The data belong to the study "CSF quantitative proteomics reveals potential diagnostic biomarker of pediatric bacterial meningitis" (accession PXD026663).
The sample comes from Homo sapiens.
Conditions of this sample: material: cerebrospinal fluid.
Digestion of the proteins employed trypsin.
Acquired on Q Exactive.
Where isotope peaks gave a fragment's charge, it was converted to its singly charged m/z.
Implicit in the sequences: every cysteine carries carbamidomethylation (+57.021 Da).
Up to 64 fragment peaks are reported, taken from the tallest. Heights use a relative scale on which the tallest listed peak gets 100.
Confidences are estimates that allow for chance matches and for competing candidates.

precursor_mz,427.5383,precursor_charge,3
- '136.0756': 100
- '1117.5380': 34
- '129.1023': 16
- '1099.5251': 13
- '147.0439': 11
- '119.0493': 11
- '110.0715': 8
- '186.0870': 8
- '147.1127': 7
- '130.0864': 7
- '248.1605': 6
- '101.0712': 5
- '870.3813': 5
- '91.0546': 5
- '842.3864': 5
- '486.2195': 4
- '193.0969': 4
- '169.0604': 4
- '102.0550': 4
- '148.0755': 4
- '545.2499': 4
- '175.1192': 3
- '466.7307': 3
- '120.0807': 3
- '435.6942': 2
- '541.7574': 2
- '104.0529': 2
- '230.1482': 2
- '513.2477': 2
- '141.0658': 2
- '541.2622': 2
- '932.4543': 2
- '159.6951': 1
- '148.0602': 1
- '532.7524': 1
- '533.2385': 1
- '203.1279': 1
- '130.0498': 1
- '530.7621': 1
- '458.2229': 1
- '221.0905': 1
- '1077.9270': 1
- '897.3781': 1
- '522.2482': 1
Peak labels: 101.0712 is imm. Q, 102.0550 is imm. E, 110.0715 is imm. H, 120.0807 is imm. F, 129.1023 is y1-H2O, 130.0864 is y1-NH3, 136.0756 is imm. Y, 147.1127 is y1, 186.0870 is int. GQ, 193.0969 is a2, 221.0905 is b2, 230.1482 is y2-H2O, 248.1605 is y2, 458.2229 is y7-NH3++, 466.7307 is y7++, 522.2482 is y8-NH3++, 530.7621 is y8++, 932.4543 is y7, 1099.5251 is y9-H2O, 1117.5380 is y9
Proposed peptides: {"YGQFDREHTK": "99%"}
Elemental formula: C56H81N17O18
Mass error: -1.2 ppm
Explained intensity: 75%
Backbone bonds with an ion: 5 of 9
Protein: Cadherin-5 (CDH5, P33151)
Location: 540-549
Species: Homo sapiens